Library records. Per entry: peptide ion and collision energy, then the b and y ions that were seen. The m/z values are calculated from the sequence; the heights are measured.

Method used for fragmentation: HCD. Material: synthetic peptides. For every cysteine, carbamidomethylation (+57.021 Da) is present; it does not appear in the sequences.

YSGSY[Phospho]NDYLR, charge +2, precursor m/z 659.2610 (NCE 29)
175.119	22	y1
251.103	25	b2
288.203	15	y2
308.124	2	b3
451.266	24	y3
505.703	24	y7 2+
534.213	52	y8 2+
566.293	15	y4
577.729	59	y9 2+
680.336	24	y5
867.256	1	b7
923.366	33	y6
1010.398	27	y7
1067.419	100	y8
1154.451	52	y9

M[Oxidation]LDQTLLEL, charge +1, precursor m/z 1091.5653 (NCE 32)
261.127	100	b2
376.154	86	b3
504.212	66	b4
605.260	99	b5
718.344	55	b6
831.428	18	b7
960.471	7	b8

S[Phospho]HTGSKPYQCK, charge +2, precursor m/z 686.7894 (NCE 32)
147.113	15	y1
305.065	41	b2
307.143	81	y2
406.112	11	b3
435.202	13	y3
534.761	9	y9 2+
598.265	10	y4
603.290	23	y10 2+
695.318	100	y5
823.413	17	y6
910.445	13	y7
938.377	6	b8
967.467	66	y8
1068.514	59	y9

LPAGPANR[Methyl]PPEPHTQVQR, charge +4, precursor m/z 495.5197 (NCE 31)
175.119	11	y1
211.144	11	b2
316.180	4	y5 2+
384.709	17	y6 2+
402.246	6	y3
433.236	100	y7 2+
530.305	13	y4
547.625	38	y14 3+
557.804	10	b11 2+
566.633	67	y15 3+
590.312	71	y16 3+
594.810	6	y10 2+
622.662	23	y17 3+
631.352	47	y5
736.889	10	y12 2+
768.411	14	y6
772.408	4	y13 2+
820.934	17	y14 2+
849.445	41	y15 2+
884.964	19	y16 2+

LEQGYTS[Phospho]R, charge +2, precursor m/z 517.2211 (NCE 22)
175.119	2	y1
243.134	100	b2
342.117	5	y2
371.193	37	b3
396.158	66	y6 2+
428.214	8	b4
443.165	11	y3
460.679	15	y7 2+
591.277	9	b5
606.228	10	y4
663.250	64	y5
692.325	1	b6
791.308	32	y6
920.351	10	y7

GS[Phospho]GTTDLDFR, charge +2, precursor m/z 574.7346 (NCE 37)
175.119	11	y1
322.187	100	y2
437.214	14	y3
550.298	27	y4
665.325	35	y5
766.373	38	y6
867.421	13	y7
924.442	3	y8

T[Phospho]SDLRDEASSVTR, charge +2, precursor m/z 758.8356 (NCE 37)
175.119	16	y1
276.167	2	y2
375.235	1	y3
462.267	2	y4
510.757	2	y9 2+
549.299	5	y5
567.299	100	y10 2+
620.336	9	y6
624.813	2	y11 2+
668.329	29	y12 2+
749.379	10	y7
864.406	15	y8